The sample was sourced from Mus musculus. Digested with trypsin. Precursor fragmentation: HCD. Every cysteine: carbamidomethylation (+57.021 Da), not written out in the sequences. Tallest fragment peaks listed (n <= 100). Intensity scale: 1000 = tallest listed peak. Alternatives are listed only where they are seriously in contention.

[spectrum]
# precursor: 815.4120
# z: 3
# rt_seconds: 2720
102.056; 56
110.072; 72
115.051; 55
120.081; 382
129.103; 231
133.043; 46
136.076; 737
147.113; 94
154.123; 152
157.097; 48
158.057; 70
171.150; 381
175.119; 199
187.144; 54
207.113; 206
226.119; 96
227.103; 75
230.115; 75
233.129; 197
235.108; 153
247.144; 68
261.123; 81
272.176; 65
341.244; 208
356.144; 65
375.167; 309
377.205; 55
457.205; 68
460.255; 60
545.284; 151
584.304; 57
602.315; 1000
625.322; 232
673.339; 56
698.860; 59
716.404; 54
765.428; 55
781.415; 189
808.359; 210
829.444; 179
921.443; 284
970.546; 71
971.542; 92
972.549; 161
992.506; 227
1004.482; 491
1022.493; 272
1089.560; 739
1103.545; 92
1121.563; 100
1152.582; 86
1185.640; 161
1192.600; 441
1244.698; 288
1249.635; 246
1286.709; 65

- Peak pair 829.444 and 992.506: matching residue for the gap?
  With a residue mass of 163.063, tyrosine (Y) matches the gap of 163.062.

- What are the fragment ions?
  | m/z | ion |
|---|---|
| 147.113 | y1 +K |
| 377.205 | y3 +TE |
| 602.315 | y5 +PQ |
| 829.444 | y7 +NI |
| 992.506 | y8 +Y |
| 1089.560 | y9 +P |
| 545.284 | y9 2+ |
| 158.057 | b1 +[Carbamyl]-N |
| 457.205 | b4 +LDA |
| 808.359 | b7 +VHD |
| 921.443 | b8 +I |
| 1022.493 | b9 +T |
| 1121.563 | b10 +V |
| 1192.600 | b11 +A |
| 129.103 | y1-H2O |
| 584.304 | y5-H2O |
| 1004.482 | b9-H2O |
| 1103.545 | b10-H2O |
| 207.113 | int. AY-CO |
| 226.119 | int. PQ |
| 230.115 | int. QT |
| 233.129 | int. YP-CO |
| 235.108 | int. AY |
| 261.123 | int. YP |
| 375.167 | int. PYN |
| 102.056 | immonium E |
| 110.072 | immonium H |
| 136.076 | immonium Y |

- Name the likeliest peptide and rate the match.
  #1 [Carbamyl]-NLDAVHDITVAYPYNIPQTEK (very likely)

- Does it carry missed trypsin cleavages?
  None present.

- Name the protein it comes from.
  Lysocardiolipin acyltransferase 1 (Lclat1, Q3UN02), residues 212 to 232.

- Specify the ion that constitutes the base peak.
  Identity of m/z 602.315: y5 - the last 5 residues (PQTEK), charge 1+.

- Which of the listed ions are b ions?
  b1, b4, b7, b8, b9, b10 and b11.